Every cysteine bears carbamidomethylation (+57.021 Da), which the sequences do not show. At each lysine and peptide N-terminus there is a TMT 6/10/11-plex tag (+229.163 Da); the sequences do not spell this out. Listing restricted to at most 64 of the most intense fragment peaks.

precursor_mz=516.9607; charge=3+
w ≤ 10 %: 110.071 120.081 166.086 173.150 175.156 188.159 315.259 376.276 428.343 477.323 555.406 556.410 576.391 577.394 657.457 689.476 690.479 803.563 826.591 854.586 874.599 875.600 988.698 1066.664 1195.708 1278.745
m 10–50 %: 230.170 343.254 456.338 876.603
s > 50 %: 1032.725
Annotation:
- Imm-F, 120.081
- y1, 166.086
- tag ion, 230.170
- a4, 826.591
- b4, 854.586
- b6, 1066.664
- b7, 1195.708
- b8-H2O, 1278.745
Match: VKPAPDETSF (probable, 85%)
Modifications: only the fixed ones; Share of listed intensity explained: 15%; Source protein: Interleukin enhancer-binding factor 2 (ILF2, Q12905); Precursor neutral mass: 1547.860 Da; Peptide ends: one end was not made by the enzyme

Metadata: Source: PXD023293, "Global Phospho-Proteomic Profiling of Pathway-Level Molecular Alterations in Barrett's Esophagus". This sample is of Homo sapiens origin. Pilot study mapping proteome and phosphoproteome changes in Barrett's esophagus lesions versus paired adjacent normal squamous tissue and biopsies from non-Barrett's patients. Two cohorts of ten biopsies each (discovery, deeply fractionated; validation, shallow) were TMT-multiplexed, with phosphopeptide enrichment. Sample details: material: esophageal biopsy; multiplexed: Barrett's esophagus, paired adjacent normal and non-Barrett's control biopsies. Peptides were produced with trypsin as the protease. Source instrument: Q Exactive HF-X. Fragment peaks have been charge-reduced to 1+ wherever their charge could be determined.